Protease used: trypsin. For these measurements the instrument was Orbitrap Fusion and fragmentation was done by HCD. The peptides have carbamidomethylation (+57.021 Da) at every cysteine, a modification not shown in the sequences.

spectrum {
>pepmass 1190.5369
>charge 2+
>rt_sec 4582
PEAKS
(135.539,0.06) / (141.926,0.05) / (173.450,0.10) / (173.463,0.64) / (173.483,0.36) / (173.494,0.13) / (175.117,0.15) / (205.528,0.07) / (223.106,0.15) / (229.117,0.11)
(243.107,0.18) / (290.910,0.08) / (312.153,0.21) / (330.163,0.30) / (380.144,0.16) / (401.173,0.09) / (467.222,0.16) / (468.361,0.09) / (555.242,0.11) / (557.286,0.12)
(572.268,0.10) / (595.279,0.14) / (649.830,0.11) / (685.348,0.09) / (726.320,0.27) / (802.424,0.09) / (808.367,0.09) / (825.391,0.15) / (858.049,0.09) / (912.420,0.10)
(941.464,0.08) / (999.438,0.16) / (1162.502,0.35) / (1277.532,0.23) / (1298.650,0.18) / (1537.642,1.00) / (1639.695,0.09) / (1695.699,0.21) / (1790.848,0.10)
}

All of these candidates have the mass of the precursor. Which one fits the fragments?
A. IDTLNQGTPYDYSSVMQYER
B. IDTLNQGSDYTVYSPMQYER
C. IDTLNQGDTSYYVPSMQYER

Option: A; peptide: IDTLNQGTPYDYSSVMQYER. Tally of matched b and y ions: 15 for A, 9 for B and 9 for C.

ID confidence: 0.99
Marked peaks: 175.117 -> y(1), 467.222 -> y(3), 595.279 -> y(4), 726.320 -> y(5), 825.391 -> y(6), 912.420 -> y(7), 999.438 -> y(8), 1162.502 -> y(9), 1277.532 -> y(10), 1537.642 -> y(12), 1695.699 -> y(14), 229.117 -> b(2), 330.163 -> b(3), 557.286 -> b(5), 685.348 -> b(6), 808.367 -> y(6)-NH3, 312.153 -> b(3)-H2O, 243.107 -> NQ internal, 401.173 -> NQGT internal